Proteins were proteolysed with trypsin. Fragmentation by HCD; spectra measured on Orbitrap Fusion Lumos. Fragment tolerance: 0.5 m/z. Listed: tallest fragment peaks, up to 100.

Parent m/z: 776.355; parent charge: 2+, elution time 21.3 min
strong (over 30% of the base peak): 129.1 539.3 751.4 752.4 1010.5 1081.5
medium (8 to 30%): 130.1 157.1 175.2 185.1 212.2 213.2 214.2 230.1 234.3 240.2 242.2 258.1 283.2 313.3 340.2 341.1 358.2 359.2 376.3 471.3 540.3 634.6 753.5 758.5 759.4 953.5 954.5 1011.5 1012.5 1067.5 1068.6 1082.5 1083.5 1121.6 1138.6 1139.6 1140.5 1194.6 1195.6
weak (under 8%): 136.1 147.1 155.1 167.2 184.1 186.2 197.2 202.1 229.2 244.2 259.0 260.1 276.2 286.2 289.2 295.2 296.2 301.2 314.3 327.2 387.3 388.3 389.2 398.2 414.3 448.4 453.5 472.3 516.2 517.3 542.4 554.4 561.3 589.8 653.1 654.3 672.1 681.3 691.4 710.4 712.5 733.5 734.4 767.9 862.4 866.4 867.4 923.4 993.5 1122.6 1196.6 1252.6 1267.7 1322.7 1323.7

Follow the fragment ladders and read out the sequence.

Taking the precursor at m/z 776.355 with its charge of 2+, we get a neutral mass of 1550.695 Da.

y series, read from the C-terminus, starting from water plus a proton (19.018):
y1 175.2: +156.2 = R
y2 289.2: +114.0 = N
y3 376.3: +87.1 = S
y4 539.3: +163.0 = Y
y6 751.4: +212.1 = a gap that fits D + P, or L/I + V (order open)
y7 866.4: +115.0 = D
y8 953.5: +87.1 = S
y9 1010.5: +57.0 = G
y10 1081.5: +71.0 = A
y11 1194.6: +113.1 = L/I
y12 1322.7: +128.1 = K/Q
Remaining mass between the last y ion and MH+: 229.0 = a gap that fits D + N, or K/Q + T (order open)

b ions, from the N-terminus, starting at a proton (1.007):
b1 129.1: +128.1 = A with the terminal +57.02
b2 230.1: +101.0 = T
b3 358.2: +128.1 = K/Q
b4 471.3: +113.1 = L/I
b5 542.4: +71.1 = A

What the steps support is (+57.02)-AT(K/Q)LAGSD(212.1 Da)YSNR; they leave the rest open. Each L may be isoleucine.

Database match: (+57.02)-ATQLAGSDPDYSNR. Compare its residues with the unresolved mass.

- PD: calculated 212.080, observed 212.1
The peptide's calculated mass is 1550.696 Da.

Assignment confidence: 0.85
Explained peaks:
129.1	b1
136.1	Imm-Y
157.1	y1-H2O
175.2	y1
202.1	a2
212.2	b2-H2O
230.1	b2
289.2	y2
340.2	b3-H2O
358.2	b3
359.2	b3+i
376.3	y3
471.3	b4
472.3	b4+i
539.3	y4
540.3	y4+i
542.4	b5
712.5	y13^2
733.5	y6-H2O
734.4	y6-NH3
751.4	y6
752.4	y6+i
866.4	y7
867.4	y7+i
953.5	y8
993.5	y9-NH3
1010.5	y9
1011.5	y9+i
1081.5	y10
1082.5	y10+i
1194.6	y11
1195.6	y11+i
1322.7	y12
1323.7	y12+i